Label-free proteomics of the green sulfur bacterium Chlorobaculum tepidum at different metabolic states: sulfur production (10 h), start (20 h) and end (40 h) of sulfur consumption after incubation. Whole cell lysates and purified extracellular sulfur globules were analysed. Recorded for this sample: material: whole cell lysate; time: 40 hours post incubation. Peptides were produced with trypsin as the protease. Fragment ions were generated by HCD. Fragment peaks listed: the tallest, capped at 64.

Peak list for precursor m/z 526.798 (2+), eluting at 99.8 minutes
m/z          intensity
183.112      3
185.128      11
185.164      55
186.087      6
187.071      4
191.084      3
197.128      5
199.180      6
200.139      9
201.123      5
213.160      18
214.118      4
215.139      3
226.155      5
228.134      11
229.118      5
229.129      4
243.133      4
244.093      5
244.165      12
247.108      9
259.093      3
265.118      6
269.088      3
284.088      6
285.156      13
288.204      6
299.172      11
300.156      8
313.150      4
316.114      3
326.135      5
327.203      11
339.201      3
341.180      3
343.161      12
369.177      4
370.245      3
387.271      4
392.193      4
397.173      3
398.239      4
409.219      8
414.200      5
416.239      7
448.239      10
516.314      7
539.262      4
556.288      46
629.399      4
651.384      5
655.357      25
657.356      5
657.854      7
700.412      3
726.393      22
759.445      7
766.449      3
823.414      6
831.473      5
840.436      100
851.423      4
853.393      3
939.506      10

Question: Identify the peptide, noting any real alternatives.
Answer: LVNAVFYAR (0.99)

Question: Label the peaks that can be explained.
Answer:
185.164 → a2
186.087 → internal NA
213.160 → b2
214.118 → internal VN
229.129 → y2-17
285.156 → internal VNA
327.203 → b3
370.245 → a4
392.193 → y3-17
398.239 → b4
409.219 → y3
539.262 → y4-17
556.288 → y4
655.357 → y5
726.393 → y6
823.414 → y7-17
840.436 → y7
939.506 → y8

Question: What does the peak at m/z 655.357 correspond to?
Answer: The peak at m/z 655.357 comes from y5, that is, the last 5 residues (VFYAR), charge 1+.

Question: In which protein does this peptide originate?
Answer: 7,8-dihydroneopterin aldolase (folB, Q8KB54), residues 11 to 19.

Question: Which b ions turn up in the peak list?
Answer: b2, b3 and b4.